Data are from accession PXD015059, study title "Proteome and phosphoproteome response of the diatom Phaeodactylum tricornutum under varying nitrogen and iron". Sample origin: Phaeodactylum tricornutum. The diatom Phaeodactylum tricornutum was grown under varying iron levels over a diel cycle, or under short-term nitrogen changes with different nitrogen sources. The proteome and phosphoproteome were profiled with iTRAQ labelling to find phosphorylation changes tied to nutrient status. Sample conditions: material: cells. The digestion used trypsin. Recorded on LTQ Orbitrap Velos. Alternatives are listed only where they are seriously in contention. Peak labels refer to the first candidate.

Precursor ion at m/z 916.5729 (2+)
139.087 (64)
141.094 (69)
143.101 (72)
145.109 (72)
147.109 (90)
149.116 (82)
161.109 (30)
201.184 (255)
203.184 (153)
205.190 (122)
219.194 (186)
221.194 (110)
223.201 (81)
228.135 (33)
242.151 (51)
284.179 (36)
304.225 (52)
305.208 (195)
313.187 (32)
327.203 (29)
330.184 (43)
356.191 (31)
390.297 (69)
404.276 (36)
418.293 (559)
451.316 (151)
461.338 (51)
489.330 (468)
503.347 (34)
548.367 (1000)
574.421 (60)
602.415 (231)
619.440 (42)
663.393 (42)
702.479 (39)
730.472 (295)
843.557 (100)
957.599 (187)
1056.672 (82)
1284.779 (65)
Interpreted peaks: 228.135 -> internal-LN | 242.151 -> internal-LQ | 313.187 -> internal-ALQ | 327.203 -> internal-LNV | 356.191 -> internal-QLN | 390.297 -> a1 | 418.293 -> b1 | 451.316 -> y1 | 461.338 -> a2 | 489.330 -> b2 | 548.367 -> y2 | 574.421 -> a3 | 602.415 -> b3 | 663.393 -> y3 | 702.479 -> a4 | 730.472 -> b4 | 843.557 -> b5 | 957.599 -> b6 | 1056.672 -> b7 | 1284.779 -> b9
Top hit: (itraq8)-LALQLNVIDPK(itraq8) (very high)
Modifications: an iTRAQ 8-plex tag on the N-terminus and an iTRAQ 8-plex tag on K11
Molecular formula: C70[13C]14H146N20[15N]2O22
Theoretical neutral mass: 1831.1392 Da
Intensity explained: 66%
Bonds covered: 10 of 10
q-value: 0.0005
Protein: Mg-protoporphyrin IX chelatase (chlI, A0A6B9XTZ5)
Protein positions: 27-37
Protein's organism: Phaeodactylum tricornutum
Residues whose order the peaks leave open: none